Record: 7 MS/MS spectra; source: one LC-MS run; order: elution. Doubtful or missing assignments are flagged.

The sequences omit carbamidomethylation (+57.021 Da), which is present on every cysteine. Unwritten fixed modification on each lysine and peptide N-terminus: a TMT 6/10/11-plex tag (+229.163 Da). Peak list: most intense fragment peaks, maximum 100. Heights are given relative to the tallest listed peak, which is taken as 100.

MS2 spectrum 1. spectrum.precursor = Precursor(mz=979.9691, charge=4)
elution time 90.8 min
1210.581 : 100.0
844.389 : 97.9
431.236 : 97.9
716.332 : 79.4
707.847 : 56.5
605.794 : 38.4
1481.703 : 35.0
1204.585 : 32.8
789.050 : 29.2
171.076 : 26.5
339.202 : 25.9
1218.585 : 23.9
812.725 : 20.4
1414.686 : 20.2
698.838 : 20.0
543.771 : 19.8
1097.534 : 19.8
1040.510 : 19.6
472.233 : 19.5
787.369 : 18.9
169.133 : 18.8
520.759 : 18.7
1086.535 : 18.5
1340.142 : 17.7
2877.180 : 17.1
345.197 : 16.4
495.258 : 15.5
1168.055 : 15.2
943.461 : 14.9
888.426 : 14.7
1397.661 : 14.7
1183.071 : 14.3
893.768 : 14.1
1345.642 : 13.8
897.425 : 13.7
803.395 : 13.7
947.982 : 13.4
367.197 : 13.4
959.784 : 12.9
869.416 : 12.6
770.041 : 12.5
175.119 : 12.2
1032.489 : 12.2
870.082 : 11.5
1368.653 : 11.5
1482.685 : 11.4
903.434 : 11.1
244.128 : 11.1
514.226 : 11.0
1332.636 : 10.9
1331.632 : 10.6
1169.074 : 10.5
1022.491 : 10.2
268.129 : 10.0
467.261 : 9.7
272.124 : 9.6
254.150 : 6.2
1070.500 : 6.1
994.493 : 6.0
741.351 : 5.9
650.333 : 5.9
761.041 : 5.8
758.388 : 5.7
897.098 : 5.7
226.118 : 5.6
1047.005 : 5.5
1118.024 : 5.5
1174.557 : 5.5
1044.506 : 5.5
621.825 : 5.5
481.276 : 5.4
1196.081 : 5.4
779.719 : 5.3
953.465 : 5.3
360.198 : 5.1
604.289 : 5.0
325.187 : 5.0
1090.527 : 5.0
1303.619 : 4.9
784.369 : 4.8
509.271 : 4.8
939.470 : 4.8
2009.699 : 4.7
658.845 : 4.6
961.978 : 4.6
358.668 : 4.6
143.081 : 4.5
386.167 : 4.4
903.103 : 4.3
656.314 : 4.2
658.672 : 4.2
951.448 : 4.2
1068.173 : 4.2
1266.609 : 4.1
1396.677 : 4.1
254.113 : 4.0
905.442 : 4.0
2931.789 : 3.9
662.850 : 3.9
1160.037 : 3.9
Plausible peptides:
#1 DGAVGERGDRGDP(ox)GPAGLP(ox)GSQGAP(ox)GTP(ox)GPVGAP(ox)GDAGQR, 0.60
Labelled peaks:
int. P(ox)G-28 143.081
int. P(ox)G 171.076
y1 175.119
int. GPA 226.118
int. P(ox)GT-18 254.113
int. GPV 254.150
int. P(ox)GP 268.129
int. P(ox)GT 272.124
int. PVGA 325.187
int. PAGL 339.202
b1 345.197
y7^2+ 358.668
y3 360.198
int. P(ox)GPV 367.197
int. P(ox)GSQ 386.167
y4 431.236
y10^2+ 472.233
int. P(ox)GPVGA 495.258
int. P(ox)GPAGL 509.271
int. P(ox)GSQGA 514.226
y11^2+ 520.759
b9^2+ 543.771
y13^2+ 605.794
b10^2+ 621.825
b11^2+ 650.333
y14^2+ 656.314
b12-18^2+ 698.838
b12^2+ 707.847
y7 716.332
y16^2+ 741.351
b6 758.388
b22^3+ 770.041
b14-17^2+ 784.369
y8 787.369
b23^3+ 789.050
b24^3+ 812.725
y9 844.389
y19^2+ 869.416
b27^3+ 903.103
b27^3+ M+1 903.434
b17^2+ 905.442
y10 943.461
b18-17^2+ 953.465
b29^3+ 959.784
b18^2+ 961.978
y11-18 1022.491
y11 1040.510
b20^2+ 1047.005
b9 1086.535
b21^2+ 1090.527
y12 1097.534
b23-17^2+ 1174.557
b23^2+ 1183.071
y13 1210.581
b24^2+ 1218.585
b25-17^2+ 1266.609
b26^2+ 1303.619
b27-17^2+ 1345.642
y15 1368.653
b12-18 1396.677
b12-17 1397.661
b12 1414.686
y16 1481.703

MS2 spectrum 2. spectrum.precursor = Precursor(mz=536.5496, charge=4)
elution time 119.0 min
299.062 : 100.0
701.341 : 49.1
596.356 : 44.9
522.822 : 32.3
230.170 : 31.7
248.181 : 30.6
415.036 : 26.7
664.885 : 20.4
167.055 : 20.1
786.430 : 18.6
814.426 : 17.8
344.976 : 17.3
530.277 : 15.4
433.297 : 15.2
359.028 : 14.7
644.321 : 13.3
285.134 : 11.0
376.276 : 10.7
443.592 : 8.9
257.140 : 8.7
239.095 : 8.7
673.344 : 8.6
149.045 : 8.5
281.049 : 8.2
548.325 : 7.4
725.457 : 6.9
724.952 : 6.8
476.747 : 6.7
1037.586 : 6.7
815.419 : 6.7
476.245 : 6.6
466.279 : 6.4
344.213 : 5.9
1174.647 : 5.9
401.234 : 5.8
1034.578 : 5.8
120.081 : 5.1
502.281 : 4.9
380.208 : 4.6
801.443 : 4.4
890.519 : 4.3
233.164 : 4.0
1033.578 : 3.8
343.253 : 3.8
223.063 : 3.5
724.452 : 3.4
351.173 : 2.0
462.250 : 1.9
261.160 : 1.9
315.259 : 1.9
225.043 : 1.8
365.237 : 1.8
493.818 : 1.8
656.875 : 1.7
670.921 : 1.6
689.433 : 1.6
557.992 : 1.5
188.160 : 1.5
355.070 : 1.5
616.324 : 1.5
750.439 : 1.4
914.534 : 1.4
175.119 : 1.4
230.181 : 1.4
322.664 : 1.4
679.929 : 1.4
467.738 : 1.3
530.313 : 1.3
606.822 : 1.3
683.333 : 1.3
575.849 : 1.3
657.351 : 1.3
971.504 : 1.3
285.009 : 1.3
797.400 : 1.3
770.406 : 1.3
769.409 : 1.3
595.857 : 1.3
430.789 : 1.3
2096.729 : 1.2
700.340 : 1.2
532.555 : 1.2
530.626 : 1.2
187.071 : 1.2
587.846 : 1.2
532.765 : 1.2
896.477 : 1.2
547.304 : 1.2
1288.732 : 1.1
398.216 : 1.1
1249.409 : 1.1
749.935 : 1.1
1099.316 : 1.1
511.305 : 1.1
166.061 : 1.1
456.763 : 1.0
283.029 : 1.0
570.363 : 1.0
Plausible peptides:
#1 NGENGIHFLLNRDGK as its M+1 isotope, 0.99
Modified residues: only the fixed ones
Protein's organism: Homo sapiens
Labelled peaks:
imm(F) 120.081
intact tag 230.170
b1 344.213
y1 376.276
int. IHF 398.216
b2 401.234
y2 433.297
y9^3+ 443.592
y6^2+ 466.279
b7^2+ 476.245
b7^2+ M+1 476.747
a3 502.281
int. IHFL 511.305
y7^2+ 522.822
b3 530.277
y3-18 530.313
y3 548.325
y8-17^2+ 587.846
y8^2+ 596.356
a4 616.324
b4 644.321
y9^2+ 664.885
a5 673.344
b5-18 683.333
b5 701.341
y11^2+ 749.935
y11^2+ M+1 750.439
a6 786.430
b6-17 797.400
y5-17 801.443
b6 814.426

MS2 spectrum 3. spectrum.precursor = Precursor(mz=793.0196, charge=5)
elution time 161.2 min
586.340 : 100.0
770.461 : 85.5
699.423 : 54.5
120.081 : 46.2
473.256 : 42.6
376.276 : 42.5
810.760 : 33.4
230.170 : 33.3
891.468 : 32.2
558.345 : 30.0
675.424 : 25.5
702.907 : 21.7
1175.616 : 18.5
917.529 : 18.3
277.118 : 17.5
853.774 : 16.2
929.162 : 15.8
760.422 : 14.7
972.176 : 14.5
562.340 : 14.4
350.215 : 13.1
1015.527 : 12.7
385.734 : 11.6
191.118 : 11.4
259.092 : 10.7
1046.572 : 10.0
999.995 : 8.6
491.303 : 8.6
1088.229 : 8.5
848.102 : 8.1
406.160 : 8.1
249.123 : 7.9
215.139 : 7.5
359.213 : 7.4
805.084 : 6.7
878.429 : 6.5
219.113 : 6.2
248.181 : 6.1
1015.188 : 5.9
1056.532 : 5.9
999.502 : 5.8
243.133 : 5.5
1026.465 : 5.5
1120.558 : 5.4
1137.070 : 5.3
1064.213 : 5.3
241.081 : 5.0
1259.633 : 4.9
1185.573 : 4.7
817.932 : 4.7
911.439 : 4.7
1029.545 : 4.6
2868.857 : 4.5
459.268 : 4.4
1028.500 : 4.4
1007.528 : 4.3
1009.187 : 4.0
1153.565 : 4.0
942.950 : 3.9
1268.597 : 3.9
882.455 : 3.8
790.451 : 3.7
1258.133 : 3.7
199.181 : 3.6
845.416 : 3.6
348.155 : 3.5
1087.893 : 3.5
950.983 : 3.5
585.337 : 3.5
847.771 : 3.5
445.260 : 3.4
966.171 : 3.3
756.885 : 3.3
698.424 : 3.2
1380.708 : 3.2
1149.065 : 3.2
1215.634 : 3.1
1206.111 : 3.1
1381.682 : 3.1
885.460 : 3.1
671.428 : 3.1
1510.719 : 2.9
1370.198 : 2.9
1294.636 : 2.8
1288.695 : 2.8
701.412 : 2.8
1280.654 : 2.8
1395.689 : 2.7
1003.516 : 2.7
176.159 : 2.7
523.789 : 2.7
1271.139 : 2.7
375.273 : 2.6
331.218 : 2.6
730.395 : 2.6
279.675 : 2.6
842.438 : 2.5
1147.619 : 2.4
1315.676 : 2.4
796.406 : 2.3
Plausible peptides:
#1 ENIIAFEEIIEPYR(cit)LHEDDKEQDIADK, 0.85
Modified residues: citrullination on R14
Protein's organism: Homo sapiens
Labelled peaks:
imm(F) 120.081
int. AF-28 191.118
int. EI-28 215.139
int. AF 219.113
intact tag 230.170
int. EE-18 241.081
int. EI 243.133
int. FE-28 249.123
int. EE 259.092
int. FE 277.118
a1 331.218
int. AFE 348.155
b1 359.213
y1 376.276
int. FEE 406.160
a2 445.260
b2 473.256
y2 491.303
a3 558.345
y3 562.340
b3 586.340
a4 671.428
y4 675.424
b4 699.423
y8^2+ 702.907
int. DKEQ 730.395
y9^2+ 760.422
b5 770.461
y5 790.451
y10^2+ 817.932
y11^2+ 882.455
b6 917.529
y12^2+ 950.983
b20^3+ 972.176
y13^2+ 1007.528
b21^3+ 1015.188
y21^3+ 1015.527
b7-17 1029.545
b7 1046.572
y23^3+ 1088.229
a8 1147.619
b8 1175.616
y17^2+ 1280.654
b9 1288.695

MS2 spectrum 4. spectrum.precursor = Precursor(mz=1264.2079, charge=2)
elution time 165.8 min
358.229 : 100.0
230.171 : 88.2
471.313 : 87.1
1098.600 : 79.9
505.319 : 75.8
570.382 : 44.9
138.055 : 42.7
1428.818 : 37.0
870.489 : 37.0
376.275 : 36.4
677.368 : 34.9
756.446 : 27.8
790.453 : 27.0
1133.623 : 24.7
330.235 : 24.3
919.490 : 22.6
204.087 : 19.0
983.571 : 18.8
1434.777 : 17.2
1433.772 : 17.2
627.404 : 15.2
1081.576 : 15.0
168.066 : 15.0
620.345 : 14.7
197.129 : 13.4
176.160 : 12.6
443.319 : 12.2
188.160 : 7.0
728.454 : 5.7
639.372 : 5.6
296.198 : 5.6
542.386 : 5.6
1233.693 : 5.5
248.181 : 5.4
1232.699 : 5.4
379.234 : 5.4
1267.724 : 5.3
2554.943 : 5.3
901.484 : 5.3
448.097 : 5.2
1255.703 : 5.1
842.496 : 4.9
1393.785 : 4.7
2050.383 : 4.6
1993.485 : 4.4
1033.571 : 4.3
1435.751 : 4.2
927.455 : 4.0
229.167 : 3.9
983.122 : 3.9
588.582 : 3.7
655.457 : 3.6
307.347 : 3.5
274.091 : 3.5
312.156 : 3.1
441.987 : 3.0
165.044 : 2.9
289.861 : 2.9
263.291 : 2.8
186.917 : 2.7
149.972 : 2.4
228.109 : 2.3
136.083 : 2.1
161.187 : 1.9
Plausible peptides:
#1 QLVGENIDPVVTIEIGDEK as its M+1 isotope, 0.99
Modified residues: only the fixed ones
Protein's organism: Homo sapiens
Labelled peaks:
int. PV 197.129
intact tag 230.171
int. PVV 296.198
int. DPV 312.156
a1 330.235
b1 358.229
y1 376.275
a2 443.319
b2 471.313
y2 505.319
a3 542.386
b3 570.382
y3 620.345
b4 627.404
int. PVVTIE 639.372
y4 677.368
a5 728.454
b5 756.446
y5 790.453
a6 842.496
b6 870.489
y6-18 901.484
y6 919.490
b7 983.571
b8-17 1081.576
b8 1098.600
y8 1133.623
y9 1232.699
y9 M+1 1233.693
b11 1393.785
y11 1428.818

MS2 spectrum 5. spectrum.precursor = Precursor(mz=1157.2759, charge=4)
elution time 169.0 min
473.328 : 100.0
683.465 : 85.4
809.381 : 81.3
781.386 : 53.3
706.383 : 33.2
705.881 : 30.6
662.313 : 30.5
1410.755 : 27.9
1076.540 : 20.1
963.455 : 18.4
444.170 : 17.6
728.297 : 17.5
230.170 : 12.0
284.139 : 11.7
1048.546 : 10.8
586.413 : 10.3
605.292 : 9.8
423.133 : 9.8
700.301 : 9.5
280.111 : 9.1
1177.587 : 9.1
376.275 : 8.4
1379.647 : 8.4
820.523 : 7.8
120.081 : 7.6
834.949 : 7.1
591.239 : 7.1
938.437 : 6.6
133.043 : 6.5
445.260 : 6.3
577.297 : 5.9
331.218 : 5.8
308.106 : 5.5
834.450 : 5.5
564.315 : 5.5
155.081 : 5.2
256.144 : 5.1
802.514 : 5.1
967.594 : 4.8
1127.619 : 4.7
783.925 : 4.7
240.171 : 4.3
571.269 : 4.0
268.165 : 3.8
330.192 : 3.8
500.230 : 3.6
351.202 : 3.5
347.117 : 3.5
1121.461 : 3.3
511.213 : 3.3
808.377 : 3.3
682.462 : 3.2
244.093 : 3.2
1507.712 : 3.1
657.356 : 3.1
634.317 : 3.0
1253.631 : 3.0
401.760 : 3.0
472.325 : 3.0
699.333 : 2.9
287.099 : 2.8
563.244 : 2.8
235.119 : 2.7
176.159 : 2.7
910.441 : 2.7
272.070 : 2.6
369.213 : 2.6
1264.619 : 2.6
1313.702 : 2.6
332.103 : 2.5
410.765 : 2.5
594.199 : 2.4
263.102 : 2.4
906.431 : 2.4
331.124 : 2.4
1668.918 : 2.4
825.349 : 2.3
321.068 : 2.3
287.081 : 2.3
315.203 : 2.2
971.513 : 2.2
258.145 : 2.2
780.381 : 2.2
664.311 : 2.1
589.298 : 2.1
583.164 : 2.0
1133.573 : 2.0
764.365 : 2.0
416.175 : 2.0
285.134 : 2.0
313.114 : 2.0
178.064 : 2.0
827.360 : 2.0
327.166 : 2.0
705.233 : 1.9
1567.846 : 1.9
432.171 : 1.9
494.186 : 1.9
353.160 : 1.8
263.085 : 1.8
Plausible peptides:
#1 TNCGFPGITSDQCFDNGCCFDSSVTGVPWCFHPLPK as its M+3 isotope, 0.85
#2 TNCGFPGITSDQCFDN(deam)GCCFDSSVTGVPWCFHPLPK as its M+2 isotope, 0.15
The extra dalton could be deamidation or an isotope peak.
Modified residues: only the fixed ones
Protein's organism: Homo sapiens
Labelled peaks under the best match:
imm(F) 120.081
imm(C(cam)) 133.043
int. PG 155.081
intact tag 230.170
int. HP 235.119
int. DQ 244.093
int. PW-28 256.144
int. VTG 258.145
int. FD 263.102
int. PGI 268.165
int. CF-28 280.111
int. PW 284.139
int. FH 285.134
int. DNG 287.099
int. CF 308.106
int. SDQ-18 313.114
int. CC 321.068
int. SDQ 331.124
b1 331.218
int. NCG 332.103
int. WC 347.117
int. PGIT 369.213
y1 376.275
y5^2+ 410.765
int. CFD 423.133
int. TSDQ 432.171
int. PWC 444.170
b2 445.260
y2 473.328
int. WCF 494.186
y7^2+ 564.315
int. PGITSD 571.269
a3 577.297
int. CCFD 583.164
y3 586.413
int. PWCF 591.239
b3 605.292
a4 634.317
y8^2+ 657.356
b4 662.313
y4 683.465
y9^2+ 705.881
y9^2+ M+1 706.383
int. PWCFH 728.297
a5 781.386
y11^2+ 783.925
b5 809.381
y5 820.523
int. PWCFHP 825.349
y12^2+ 834.450
y12^2+ M+1 834.949
b6 906.431
b7 963.455
y6 967.594
a8 1048.546
b8 1076.540
y7 1127.619
b9 1177.587
b10 1264.619
y8 1313.702
b11 1379.647
y9 1410.755
b12 1507.712

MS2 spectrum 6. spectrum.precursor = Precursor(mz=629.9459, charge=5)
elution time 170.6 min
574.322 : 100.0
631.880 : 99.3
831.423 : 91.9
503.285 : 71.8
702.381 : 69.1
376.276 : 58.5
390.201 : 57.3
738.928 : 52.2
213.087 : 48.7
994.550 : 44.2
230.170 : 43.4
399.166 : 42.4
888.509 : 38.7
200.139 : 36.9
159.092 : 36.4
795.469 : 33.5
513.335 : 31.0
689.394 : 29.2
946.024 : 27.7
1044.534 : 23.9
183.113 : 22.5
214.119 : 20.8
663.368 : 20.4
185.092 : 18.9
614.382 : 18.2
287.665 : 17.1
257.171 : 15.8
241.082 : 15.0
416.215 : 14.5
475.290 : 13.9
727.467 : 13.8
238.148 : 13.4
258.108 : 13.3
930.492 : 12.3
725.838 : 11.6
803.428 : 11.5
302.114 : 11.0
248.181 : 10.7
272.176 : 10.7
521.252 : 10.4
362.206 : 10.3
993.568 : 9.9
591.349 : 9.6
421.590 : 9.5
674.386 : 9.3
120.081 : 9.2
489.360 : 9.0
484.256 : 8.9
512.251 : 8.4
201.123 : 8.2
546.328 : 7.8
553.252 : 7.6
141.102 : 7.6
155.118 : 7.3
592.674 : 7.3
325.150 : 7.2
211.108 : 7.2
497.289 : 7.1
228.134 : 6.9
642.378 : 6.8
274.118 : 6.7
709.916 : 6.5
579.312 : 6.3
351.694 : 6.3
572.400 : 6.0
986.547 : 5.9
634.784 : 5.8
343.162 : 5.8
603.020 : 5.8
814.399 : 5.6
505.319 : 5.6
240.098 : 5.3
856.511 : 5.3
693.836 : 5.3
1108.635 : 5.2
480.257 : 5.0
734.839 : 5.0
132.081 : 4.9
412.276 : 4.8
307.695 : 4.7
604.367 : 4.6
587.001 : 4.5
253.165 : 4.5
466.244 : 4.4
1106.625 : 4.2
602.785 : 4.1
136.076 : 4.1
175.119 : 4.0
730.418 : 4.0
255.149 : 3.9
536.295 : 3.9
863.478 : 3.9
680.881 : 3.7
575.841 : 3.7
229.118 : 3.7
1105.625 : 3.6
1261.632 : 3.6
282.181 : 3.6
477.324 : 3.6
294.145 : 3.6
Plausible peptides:
#1 CLAQEVNIPDWIVDLRHELTHK as its M+1 isotope, 0.99
Modified residues: only the fixed ones
Protein's organism: Homo sapiens
Labelled peaks:
imm(W) 159.092
int. PD-28 185.092
int. NI-28 200.139
int. EV-28 201.123
int. EV-18 211.108
int. PD 213.087
int. VN 214.119
int. NI 228.134
int. EV 229.118
intact tag 230.170
int. QE-18 240.098
y2^2+ 257.171
int. QE 258.108
int. DW-28 274.118
int. DW 302.114
y3^2+ 307.695
int. EVN-18 325.150
int. EVN 343.162
a1 362.206
y1 376.276
b1 390.201
int. PDW 399.166
y8^3+ 421.590
a2 475.290
y6^2+ 497.289
b2 503.285
int. IPDW 512.251
y2 513.335
int. LRHE 536.295
a3 546.328
b3 574.322
y12^3+ 592.674
y3 614.382
y8^2+ 631.880
y14^3+ 663.368
a4 674.386
y9-17^2+ 680.881
y9^2+ 689.394
b4 702.381
y4 727.467
y10-17^2+ 730.418
y10^2+ 738.928
y11^2+ 795.469
a5 803.428
b5-17 814.399
b5 831.423
y5 856.511
y12^2+ 888.509
b6 930.492
y13^2+ 946.024
y6 993.568
y14^2+ 994.550
b7 1044.534

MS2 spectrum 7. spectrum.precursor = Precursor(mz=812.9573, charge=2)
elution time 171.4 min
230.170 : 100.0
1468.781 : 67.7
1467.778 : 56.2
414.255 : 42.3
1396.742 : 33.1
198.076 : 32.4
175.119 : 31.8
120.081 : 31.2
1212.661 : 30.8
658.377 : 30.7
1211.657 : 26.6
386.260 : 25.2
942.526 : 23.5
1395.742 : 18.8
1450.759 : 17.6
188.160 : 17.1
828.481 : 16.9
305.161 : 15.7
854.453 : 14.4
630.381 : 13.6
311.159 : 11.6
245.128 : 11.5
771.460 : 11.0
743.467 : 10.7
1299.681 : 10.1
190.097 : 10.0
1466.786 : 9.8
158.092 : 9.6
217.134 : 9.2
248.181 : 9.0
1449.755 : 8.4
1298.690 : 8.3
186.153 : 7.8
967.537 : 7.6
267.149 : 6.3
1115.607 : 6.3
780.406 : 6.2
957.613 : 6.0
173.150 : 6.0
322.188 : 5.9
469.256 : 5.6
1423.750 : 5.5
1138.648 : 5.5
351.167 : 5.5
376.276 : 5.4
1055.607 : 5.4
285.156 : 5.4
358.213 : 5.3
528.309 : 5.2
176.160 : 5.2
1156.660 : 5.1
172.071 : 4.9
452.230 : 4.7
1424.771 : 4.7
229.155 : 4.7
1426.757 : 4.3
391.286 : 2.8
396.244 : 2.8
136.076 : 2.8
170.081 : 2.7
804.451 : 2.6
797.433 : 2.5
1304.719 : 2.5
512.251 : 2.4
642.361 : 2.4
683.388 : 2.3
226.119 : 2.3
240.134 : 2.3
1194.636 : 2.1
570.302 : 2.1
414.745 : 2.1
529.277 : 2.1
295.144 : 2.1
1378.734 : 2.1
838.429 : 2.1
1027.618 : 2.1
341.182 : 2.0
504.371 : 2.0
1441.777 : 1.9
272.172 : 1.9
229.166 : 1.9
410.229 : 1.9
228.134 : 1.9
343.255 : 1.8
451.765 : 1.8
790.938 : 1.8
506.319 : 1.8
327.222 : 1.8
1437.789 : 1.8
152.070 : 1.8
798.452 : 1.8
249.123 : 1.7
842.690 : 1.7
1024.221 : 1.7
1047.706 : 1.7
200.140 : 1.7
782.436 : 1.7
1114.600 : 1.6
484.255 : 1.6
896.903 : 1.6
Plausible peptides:
#1 PSPFIGNLTFFR, 0.99
Modified residues: only the fixed ones
Protein's organism: Homo sapiens
Labelled peaks:
imm(F) 120.081
y1-17 158.092
y1 175.119
intact tag 230.170
int. IGN 285.156
y2-17 305.161
y2 322.188
b1 327.222
int. PFI 358.213
a2 386.260
b2-18 396.244
b2 414.255
y3-17 452.230
y3 469.256
int. PFIGN 529.277
y4 570.302
a4 630.381
int. PFIGNL 642.361
b4 658.377
y5 683.388
a5 743.467
b5 771.460
y6-17 780.406
y6 797.433
b6 828.481
y7 854.453
b7 942.526
y8 967.537
a8 1027.618
b8 1055.607
y9 1114.600
b9-18 1138.648
b9 1156.660
y10-17 1194.636
y10 1211.657
y10 M+1 1212.661
y11 1298.690

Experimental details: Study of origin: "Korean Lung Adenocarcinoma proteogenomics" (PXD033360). The sample was obtained from Homo sapiens. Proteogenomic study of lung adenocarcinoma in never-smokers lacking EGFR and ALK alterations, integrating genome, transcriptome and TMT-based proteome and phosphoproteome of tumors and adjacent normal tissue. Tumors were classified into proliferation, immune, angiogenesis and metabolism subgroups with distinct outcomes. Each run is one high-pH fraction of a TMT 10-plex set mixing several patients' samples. Sample details: material: lung tissue; clinical group: never-smoker lung adenocarcinoma without EGFR or ALK alteration; extract: tryptic peptides, high-pH reversed-phase fraction, global proteome; fraction: 4. The protease here was trypsin. Fragmentation: HCD; instrument: Q Exactive.